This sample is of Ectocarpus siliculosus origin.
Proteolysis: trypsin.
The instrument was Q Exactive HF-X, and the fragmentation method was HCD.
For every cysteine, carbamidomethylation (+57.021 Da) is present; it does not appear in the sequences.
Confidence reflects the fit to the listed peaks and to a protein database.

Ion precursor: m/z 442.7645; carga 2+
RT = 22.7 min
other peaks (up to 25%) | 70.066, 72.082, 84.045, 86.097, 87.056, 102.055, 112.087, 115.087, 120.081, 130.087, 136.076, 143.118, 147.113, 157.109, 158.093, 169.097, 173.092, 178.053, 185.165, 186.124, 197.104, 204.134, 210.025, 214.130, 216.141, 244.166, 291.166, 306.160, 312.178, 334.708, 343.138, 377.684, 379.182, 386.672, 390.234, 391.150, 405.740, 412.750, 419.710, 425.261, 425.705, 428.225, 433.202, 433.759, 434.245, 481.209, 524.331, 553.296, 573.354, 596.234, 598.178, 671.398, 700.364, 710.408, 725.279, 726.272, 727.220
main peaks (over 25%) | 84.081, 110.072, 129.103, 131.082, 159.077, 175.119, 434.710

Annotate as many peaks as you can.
[(175.119, "y1"), (110.072, "imm H"), (72.082, "imm V"), (86.097, "imm L/I"), (197.104, "b2-NH3"), (120.081, "imm F"), (710.408, "b6"), (112.087, "imm R-NH3"), (671.398, "y5"), (573.354, "b5"), (158.093, "y1-NH3"), (214.130, "b2"), (425.261, "y3"), (312.178, "y2"), (524.331, "y4"), (433.759, "p-H2O^2"), (405.740, "y6-NH3^2"), (157.109, "y1-H2O")]

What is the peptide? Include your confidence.
GRFVLHR
Estimated confidence: very high

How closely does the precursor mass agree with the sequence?
The deviation from the calculated m/z of 442.7643 is +0.4 ppm.

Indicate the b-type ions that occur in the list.
b2, b5 and b6.

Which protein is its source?
40S ribosomal protein S4 (Esi_0162_0045, D7FLZ5), residues 107 to 113.